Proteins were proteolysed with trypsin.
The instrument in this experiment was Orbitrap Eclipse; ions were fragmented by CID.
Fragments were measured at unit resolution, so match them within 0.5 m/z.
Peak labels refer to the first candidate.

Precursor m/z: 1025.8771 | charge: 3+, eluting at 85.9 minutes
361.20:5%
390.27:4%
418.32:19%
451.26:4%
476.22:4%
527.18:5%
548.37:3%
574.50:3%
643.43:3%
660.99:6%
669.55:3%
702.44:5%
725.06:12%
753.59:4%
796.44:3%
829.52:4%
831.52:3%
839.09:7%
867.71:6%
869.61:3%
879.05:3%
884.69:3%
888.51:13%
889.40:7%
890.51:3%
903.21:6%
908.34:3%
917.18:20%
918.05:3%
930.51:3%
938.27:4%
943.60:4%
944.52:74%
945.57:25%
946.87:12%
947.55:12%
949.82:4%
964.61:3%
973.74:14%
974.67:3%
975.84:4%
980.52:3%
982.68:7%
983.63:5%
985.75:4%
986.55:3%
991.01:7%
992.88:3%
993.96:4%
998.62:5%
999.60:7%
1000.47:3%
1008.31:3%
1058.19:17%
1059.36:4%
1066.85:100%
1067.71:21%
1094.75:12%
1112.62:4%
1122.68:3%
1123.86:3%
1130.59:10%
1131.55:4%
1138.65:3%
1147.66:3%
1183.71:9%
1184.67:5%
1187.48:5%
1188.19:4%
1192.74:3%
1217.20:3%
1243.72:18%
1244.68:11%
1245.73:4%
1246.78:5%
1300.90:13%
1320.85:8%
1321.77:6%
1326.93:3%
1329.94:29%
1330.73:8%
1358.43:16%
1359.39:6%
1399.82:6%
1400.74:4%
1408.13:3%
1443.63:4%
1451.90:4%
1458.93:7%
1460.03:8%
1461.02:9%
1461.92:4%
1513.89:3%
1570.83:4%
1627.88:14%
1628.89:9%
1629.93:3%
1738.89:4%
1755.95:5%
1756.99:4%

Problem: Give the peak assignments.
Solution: 361.20 [y3] | 390.27 [a1] | 418.32 [b1] | 476.22 [y4] | 643.43 [b4] | 702.44 [y6] | 725.06 [b11++] | 829.52 [b5] | 831.52 [y7] | 839.09 [b14++] | 888.51 [y8] | 889.40 [y8 13C] | 917.18 [b16++] | 944.52 [b6] | 945.57 [b6 13C] | 946.87 [y18++] | 973.74 [b17++] | 982.68 [y19++] | 999.60 [y9-H2O] | 1066.85 [y21++] | 1094.75 [b19++] | 1130.59 [y10] | 1131.55 [y10 13C] | 1183.71 [b9] | 1184.67 [b9 13C] | 1217.20 [y23++] | 1243.72 [y11] | 1244.68 [y11 13C] | 1300.90 [b23++] | 1320.85 [b10 or y26-H2O++] | 1329.94 [y26++] | 1358.43 [b24++] | 1399.82 [y13] | 1400.74 [y13 13C] | 1513.89 [y14] | 1570.83 [y15] | 1627.88 [y16] | 1628.89 [y16 13C] | 1755.95 [y17] | 1756.99 [y17 13C]

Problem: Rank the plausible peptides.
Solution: (+304.21)-LPGAWDPAAHQGGNGVLLEGELIDVSR
Confidence: confident, 99%
Alternative assignments: n/a